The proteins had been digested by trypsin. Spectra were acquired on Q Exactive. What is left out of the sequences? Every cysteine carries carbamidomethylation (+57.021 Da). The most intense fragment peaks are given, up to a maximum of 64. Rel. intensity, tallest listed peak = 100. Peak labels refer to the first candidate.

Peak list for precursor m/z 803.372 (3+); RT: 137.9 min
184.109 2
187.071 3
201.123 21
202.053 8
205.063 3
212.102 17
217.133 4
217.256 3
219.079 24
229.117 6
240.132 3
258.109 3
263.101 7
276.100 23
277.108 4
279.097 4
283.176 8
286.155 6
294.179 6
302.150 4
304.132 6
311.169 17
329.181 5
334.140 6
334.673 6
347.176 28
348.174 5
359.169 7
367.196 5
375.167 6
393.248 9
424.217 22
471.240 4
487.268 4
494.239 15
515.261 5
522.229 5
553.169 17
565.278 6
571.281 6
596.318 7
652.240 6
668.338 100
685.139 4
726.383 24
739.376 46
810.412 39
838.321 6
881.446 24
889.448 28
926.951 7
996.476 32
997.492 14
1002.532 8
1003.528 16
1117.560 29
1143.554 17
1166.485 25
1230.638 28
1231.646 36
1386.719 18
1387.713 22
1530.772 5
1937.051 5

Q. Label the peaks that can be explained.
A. 367.196 [y3], 424.217 [y4], 571.281 [y5], 668.338 [y6], 334.673 [y6^2+], 739.376 [y7], 810.412 [y8], 881.446 [y9], 996.476 [y10], 1143.554 [y11], 329.181 [b4], 515.261 [b5], 1166.485 [b10], 212.102 [b3-H2O], 311.169 [b4-H2O], 596.318 [b6-H2O], 487.268 [a5], 187.071 [internal-DA], 201.123 [internal-TV], 240.132 [internal-AAP], 258.109 [internal-DAA], 263.101 [internal-FD], 279.097 [internal-YD], 286.155 [internal-VW], 302.150 [internal-PFG], 334.140 [internal-FDA], 359.169 [internal-PFGG], 553.169 [internal-NCYD]

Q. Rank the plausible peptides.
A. AGTVWVNCYDVFDAAAPFGGYK [near certain]

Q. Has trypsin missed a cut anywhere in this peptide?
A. It has none.